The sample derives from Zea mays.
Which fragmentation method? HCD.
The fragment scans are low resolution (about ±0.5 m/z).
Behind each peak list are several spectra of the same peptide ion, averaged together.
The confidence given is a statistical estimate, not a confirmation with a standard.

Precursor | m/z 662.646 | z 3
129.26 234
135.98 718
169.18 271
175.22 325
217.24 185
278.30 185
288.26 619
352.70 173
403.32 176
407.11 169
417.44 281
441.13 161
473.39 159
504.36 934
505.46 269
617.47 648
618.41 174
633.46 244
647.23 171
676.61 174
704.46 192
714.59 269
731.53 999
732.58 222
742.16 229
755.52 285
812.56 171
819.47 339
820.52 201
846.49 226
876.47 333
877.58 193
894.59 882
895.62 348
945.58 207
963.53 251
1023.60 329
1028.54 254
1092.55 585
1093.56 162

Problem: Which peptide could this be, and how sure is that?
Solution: LRESM(ox)ADGSEYNLSELR
Probability: 99%

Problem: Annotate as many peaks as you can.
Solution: {"175.22": "y1", "288.26": "y2", "417.44": "y3", "504.36": "y4", "617.47": "y5", "731.53": "y6", "894.59": "y7", "1023.60": "y8", "633.46": "b5", "704.46": "b6", "352.70": "b6++", "819.47": "b7", "876.47": "b8", "963.53": "b9", "1092.55": "b10", "473.39": "b9-H2O++", "676.61": "b12-H2O++", "742.16": "b13++ or y13-H2O++", "505.46": "y4 isotope", "618.41": "y5 isotope", "732.58": "y6 isotope", "820.52": "b7 isotope", "895.62": "y7 isotope", "1093.56": "b10 isotope"}

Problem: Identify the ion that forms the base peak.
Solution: What appears at m/z 731.53 is y6, namely the last 6 residues (NLSELR), charge 1+.

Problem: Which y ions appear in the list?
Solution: y1, y2, y3, y4, y5, y6, y7 and y8.

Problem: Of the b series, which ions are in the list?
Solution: b5, b6, b7, b8, b9 and b10.

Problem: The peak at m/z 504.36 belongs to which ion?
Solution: You are looking at y4 at m/z 504.36, which corresponds to the last 4 residues (SELR), charge 1+.